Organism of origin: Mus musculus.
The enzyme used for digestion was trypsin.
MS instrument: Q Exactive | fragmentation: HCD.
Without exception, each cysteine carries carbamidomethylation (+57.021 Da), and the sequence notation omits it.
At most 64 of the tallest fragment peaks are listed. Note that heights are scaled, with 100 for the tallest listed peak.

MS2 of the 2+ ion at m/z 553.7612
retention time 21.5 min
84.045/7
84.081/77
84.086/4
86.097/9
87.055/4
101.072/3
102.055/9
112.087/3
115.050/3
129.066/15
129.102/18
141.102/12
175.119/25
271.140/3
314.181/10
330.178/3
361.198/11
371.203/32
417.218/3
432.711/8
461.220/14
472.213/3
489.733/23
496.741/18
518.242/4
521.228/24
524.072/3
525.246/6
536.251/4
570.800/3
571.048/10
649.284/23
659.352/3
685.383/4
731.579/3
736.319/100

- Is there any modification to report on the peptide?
  Yes, it is modified: a diglycine remnant of ubiquitin on K3.

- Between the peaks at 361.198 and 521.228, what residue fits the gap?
  The gap amounts to 160.030; the matching residue is cysteine (C) with carbamidomethylation at residue mass 160.031.

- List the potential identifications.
    AGK(+114.04)SQCWR	confident

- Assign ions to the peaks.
  736.319: y5; 371.203: b3; 175.119: y1; 521.228: y3; 649.284: y4; 489.733: y6 2+; 129.066: b2; 361.198: y2; 84.045: immonium Q-NH3; 518.242: y7 2+; 112.087: immonium R-NH3; 101.072: a2; 330.178: internal K(+114.04)S